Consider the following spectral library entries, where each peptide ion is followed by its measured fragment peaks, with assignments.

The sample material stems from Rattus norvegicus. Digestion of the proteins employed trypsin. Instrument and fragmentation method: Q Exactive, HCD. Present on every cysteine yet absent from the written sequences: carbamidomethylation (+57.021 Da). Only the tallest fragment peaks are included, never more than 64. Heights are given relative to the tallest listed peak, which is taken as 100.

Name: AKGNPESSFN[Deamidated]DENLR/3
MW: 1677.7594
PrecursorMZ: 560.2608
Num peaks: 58
140.073 8
140.083 7
140.441 4
147.113 16
158.092 9 y1-NH3
162.090 6
166.085 10
169.097 6
173.129 8
175.119 56 y1
185.163 5
186.125 5 int KG
187.145 10
199.109 8 int PE-CO
200.139 9 b2
201.124 10
207.113 15
213.083 6
215.139 10
227.103 16 int PE
233.125 6
283.140 7
285.158 5
288.203 12 y2
300.160 6
304.164 7
354.178 9 b4-NH3
371.202 22 b4
381.139 8
402.247 15 y3
428.225 12
429.088 5
431.279 7
468.255 6 b5
476.268 7
513.276 7 y4-H2O
531.288 37 y4
532.229 6
538.263 15
542.311 26
543.289 8
597.293 10 b6
646.315 28 y5
667.313 7
753.346 13 b8-H2O
761.340 100 y6
771.360 20 b8
777.443 15
819.434 10
864.450 7
876.431 6
905.496 7
908.408 21 y7
909.425 9
995.437 8 y8
1082.481 10 y9
1147.228 6
1395.253 7
Confidence: very strong